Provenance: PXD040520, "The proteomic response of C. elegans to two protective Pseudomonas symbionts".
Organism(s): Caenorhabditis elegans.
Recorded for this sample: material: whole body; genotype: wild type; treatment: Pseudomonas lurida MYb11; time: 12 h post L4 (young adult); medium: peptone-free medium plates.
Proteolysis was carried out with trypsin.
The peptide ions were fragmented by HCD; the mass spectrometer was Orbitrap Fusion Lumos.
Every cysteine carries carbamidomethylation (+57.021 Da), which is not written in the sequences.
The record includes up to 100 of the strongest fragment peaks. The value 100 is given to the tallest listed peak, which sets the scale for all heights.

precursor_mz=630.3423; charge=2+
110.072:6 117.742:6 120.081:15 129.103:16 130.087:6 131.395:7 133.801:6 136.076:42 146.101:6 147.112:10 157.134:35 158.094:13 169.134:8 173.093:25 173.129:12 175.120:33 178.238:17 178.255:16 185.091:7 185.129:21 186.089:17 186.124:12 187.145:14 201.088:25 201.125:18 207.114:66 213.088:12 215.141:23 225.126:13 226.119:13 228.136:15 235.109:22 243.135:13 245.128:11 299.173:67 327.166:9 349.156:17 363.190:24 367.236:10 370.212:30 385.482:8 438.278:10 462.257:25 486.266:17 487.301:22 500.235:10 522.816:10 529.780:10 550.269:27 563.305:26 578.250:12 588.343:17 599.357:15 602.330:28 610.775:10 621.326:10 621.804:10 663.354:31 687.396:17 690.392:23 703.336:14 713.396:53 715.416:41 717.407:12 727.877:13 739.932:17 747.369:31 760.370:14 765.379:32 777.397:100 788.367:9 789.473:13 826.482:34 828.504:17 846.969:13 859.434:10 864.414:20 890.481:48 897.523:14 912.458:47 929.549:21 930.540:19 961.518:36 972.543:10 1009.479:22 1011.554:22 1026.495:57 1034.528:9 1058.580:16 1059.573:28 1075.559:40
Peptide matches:
1) ALNALNLEM[Oxidation]VR: very strong, 99%
PTMs: oxidation on M9
Chemical formula: C53H94N16O17S
Theoretical neutral mass: 1258.6704 Da
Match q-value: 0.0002
From protein: 3-hydroxyisobutyryl-CoA hydrolase, mitochondrial (hach-1, Q19278)
Protein positions: 54-64
Organism: Caenorhabditis elegans
Precursor neutral mass: 1258.670 Da
Assignments: 157.134: a2, 158.094: y1-NH3, 175.120: y1, 185.129: b2, 299.173: b3, 370.212: b4, 550.269: y4, 599.357: y5-CH4SO, 663.354: y5, 713.396: y6-CH4SO, 760.370: y6-NH3, 777.397: y6, 826.482: y7-CH4SO, 890.481: y7, 897.523: y8-CH4SO, 961.518: y8, 1075.559: y9